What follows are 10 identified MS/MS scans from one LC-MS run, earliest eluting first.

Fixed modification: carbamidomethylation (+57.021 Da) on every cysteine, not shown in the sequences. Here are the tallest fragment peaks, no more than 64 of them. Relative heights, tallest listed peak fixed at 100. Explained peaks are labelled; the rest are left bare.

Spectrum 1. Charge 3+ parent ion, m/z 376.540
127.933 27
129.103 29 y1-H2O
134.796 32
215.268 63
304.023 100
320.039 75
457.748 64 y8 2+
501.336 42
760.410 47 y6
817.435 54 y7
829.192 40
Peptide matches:
1) VNPGNLKEEK, high
Mods: none | Theoretical neutral mass: 1126.5982 Da | Explained intensity: 34% | Observed mass: 1126.598 Da | Order not shown by the fragments: V1-N2, N5-K10

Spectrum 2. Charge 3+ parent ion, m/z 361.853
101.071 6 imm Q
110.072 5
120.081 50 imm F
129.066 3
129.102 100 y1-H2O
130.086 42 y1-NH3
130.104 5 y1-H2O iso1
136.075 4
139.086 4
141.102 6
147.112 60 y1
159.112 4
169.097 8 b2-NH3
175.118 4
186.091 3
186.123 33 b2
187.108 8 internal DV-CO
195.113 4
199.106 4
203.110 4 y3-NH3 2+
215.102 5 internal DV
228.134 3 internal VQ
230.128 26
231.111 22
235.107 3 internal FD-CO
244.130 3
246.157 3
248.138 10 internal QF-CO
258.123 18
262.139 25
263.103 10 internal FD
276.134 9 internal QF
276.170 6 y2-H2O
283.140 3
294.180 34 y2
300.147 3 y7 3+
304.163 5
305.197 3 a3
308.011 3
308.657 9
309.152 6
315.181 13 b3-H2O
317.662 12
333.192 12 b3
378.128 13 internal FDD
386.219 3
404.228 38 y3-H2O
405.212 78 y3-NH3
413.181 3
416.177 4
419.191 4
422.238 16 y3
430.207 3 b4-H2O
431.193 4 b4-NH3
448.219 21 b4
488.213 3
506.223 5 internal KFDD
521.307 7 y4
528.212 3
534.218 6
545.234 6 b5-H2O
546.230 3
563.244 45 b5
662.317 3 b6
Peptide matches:
1) GKFDDVQFK, very high
Mods: none | Theoretical neutral mass: 1082.5397 Da | Explained intensity: 77% | Observed mass: 1082.537 Da | Order not shown by the fragments: G1-K2

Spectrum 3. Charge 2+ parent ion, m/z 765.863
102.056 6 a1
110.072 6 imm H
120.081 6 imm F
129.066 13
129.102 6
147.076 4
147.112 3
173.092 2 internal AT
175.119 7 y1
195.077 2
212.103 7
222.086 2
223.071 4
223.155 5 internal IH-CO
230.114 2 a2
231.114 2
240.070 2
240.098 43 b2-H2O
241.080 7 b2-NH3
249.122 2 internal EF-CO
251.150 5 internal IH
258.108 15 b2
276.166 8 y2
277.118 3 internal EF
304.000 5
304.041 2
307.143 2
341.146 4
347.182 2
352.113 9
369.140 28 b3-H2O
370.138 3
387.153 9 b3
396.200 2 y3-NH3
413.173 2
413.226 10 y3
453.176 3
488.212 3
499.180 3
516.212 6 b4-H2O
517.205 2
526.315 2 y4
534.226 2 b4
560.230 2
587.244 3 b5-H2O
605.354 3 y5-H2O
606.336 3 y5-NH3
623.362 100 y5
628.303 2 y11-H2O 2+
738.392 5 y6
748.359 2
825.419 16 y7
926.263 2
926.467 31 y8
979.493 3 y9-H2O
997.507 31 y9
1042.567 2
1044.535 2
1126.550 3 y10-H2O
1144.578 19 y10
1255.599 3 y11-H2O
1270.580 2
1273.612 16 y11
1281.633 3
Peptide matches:
1) EQEFATSDPIHTR, very high
Mods: none | Theoretical neutral mass: 1529.7110 Da | Explained intensity: 80% | Observed mass: 1529.711 Da | Order not shown by the fragments: E1-Q2

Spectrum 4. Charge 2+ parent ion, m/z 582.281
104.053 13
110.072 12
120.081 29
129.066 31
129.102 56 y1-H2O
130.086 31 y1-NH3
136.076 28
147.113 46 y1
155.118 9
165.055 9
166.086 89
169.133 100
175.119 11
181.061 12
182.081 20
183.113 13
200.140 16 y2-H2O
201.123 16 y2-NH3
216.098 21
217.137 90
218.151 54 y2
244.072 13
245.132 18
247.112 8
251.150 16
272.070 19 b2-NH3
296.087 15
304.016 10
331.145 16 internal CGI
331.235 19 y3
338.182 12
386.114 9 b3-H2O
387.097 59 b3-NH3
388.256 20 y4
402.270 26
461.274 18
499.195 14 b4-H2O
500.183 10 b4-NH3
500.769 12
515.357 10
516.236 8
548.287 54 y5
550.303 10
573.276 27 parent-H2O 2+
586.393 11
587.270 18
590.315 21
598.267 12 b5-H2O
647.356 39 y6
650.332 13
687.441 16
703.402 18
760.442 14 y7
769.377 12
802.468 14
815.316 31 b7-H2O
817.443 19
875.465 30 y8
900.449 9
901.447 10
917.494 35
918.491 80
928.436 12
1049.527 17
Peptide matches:
1) QCDLVCGIAK, very high
Mods: only the fixed ones | Theoretical neutral mass: 1162.5475 Da | Explained intensity: 38% | Observed mass: 1162.547 Da | Order not shown by the fragments: Q1-C2

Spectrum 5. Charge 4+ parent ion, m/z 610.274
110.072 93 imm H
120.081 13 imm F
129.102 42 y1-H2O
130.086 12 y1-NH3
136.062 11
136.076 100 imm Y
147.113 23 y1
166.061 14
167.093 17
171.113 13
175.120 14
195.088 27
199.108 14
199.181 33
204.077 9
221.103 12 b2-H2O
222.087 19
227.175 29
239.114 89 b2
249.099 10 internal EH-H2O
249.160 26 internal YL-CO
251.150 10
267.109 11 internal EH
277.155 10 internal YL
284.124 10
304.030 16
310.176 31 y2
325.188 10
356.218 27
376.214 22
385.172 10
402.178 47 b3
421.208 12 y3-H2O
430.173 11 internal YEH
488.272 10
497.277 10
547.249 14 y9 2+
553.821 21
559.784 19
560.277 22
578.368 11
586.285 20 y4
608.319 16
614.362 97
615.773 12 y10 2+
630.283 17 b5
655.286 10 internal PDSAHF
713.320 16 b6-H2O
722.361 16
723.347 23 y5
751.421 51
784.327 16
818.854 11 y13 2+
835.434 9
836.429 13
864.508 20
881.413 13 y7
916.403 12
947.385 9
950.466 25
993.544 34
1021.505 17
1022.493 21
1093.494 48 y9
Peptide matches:
1) THYLDTANYEHPDSAHFEYK, very high
Mods: none | Theoretical neutral mass: 2437.0611 Da | Explained intensity: 49% | Observed mass: 2437.067 Da | Order not shown by the fragments: T1-H2, L4-D5, T6-A7, N8-E10, P12-D13, S14-A15, F17-E18
Apparently also in the isolation window: ILEIHPQTLR, 2+, precursor 610.36. Ions: y1 175.120, b2 227.175, b3 356.218, y5 614.362, y6 751.421, y7 864.508, y8 993.544

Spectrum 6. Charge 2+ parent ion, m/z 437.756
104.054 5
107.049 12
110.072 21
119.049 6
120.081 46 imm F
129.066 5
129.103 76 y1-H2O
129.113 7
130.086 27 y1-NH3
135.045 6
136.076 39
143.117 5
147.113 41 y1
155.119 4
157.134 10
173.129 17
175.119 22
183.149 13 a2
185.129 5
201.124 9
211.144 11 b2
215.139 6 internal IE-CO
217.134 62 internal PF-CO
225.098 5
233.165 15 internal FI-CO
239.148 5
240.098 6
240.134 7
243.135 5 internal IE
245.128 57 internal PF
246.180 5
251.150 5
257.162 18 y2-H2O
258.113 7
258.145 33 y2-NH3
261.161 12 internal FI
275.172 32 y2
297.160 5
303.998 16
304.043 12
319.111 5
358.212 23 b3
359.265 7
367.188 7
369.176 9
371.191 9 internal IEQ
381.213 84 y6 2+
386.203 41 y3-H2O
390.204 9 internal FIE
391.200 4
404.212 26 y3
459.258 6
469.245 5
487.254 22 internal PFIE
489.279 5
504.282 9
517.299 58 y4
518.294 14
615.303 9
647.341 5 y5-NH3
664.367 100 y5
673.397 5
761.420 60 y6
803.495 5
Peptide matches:
1) IPFIEQK, very high
Mods: none | Theoretical neutral mass: 873.4960 Da | Explained intensity: 73% | Observed mass: 873.497 Da | Order not shown by the fragments: none

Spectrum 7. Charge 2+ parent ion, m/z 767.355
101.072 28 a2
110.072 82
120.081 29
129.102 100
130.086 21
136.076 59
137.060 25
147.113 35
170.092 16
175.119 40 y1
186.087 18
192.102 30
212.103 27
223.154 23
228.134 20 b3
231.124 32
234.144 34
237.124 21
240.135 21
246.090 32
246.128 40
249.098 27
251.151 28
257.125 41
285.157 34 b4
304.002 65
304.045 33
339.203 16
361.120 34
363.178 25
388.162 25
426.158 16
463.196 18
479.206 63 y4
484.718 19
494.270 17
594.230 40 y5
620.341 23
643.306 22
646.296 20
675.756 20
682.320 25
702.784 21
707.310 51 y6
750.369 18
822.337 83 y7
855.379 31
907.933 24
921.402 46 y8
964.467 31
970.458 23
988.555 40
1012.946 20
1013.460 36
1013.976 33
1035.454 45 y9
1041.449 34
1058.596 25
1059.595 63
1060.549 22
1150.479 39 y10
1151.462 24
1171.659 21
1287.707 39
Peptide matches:
1) AGVGVDNVDIDGCSR, very high
Mods: only the fixed ones | Theoretical neutral mass: 1532.6889 Da | Explained intensity: 23% | Observed mass: 1532.695 Da | Order not shown by the fragments: A1-V3, G12-S14

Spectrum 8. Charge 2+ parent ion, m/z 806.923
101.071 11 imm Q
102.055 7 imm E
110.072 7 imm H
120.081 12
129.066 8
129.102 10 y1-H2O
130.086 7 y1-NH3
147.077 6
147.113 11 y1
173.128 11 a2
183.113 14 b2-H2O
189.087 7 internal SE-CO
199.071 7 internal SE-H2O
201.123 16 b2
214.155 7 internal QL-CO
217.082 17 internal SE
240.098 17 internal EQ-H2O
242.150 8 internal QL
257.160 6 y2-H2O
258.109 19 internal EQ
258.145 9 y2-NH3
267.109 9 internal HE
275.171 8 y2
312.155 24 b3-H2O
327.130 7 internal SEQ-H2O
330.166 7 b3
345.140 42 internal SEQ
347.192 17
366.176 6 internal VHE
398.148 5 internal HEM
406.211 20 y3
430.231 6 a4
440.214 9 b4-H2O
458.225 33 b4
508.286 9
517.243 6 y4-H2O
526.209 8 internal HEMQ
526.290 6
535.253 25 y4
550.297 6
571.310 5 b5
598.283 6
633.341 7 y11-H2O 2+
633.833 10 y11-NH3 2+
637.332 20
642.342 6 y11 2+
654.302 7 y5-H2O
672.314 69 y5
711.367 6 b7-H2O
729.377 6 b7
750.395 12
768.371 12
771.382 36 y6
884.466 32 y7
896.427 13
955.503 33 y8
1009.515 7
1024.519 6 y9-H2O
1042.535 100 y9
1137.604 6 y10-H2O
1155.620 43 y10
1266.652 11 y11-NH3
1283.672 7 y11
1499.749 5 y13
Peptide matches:
1) ISEQLSALVHEMQK, very high
Mods: none | Theoretical neutral mass: 1611.8290 Da | Explained intensity: 86% | Observed mass: 1611.831 Da | Order not shown by the fragments: none

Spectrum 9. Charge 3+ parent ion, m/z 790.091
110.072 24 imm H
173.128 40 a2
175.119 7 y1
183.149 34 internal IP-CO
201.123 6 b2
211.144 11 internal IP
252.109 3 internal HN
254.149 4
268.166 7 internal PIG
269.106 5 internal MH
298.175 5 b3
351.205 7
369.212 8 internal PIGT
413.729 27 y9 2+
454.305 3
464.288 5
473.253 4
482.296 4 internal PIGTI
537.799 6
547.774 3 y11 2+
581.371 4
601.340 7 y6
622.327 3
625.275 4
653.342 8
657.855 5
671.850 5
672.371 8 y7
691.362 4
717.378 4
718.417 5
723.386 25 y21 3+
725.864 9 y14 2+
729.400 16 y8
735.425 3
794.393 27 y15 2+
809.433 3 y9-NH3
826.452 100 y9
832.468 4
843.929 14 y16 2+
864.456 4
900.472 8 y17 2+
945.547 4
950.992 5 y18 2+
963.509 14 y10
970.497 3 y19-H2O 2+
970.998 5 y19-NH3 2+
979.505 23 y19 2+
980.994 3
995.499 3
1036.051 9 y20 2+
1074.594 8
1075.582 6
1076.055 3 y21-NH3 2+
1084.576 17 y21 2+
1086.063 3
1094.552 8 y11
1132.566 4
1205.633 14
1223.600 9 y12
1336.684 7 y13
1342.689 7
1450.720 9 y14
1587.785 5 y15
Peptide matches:
1) SIPIGTIVHNIEMHPGAGGQLAR, very high
Mods: none | Theoretical neutral mass: 2367.2481 Da | Explained intensity: 80% | Observed mass: 2367.251 Da | Order not shown by the fragments: S1-I2, G18-A22

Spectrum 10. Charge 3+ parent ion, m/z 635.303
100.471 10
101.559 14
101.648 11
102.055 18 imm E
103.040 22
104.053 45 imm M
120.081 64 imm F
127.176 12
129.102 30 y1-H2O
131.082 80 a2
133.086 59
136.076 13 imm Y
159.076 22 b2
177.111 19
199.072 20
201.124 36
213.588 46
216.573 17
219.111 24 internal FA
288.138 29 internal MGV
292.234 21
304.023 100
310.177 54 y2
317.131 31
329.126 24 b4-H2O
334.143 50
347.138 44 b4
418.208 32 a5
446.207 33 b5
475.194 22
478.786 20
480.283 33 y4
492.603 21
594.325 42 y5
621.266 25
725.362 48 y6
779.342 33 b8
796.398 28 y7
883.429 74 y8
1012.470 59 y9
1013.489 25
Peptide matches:
1) SAMGVFADIESAMNAVYK, very high
Mods: none | Theoretical neutral mass: 1902.8856 Da | Explained intensity: 59% | Observed mass: 1902.887 Da | Order not shown by the fragments: S1-A2, M3-G4, F6-D8, A15-V16, Y17-K18

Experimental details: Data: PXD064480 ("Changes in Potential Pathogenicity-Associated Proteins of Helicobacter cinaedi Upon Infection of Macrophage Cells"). This one is from Helicobacter cinaedi CCUG 18818 = ATCC BAA-847. Recorded for this sample: strain: ATCC BAA-847. Protease: trypsin. Spectra from Q Exactive HF.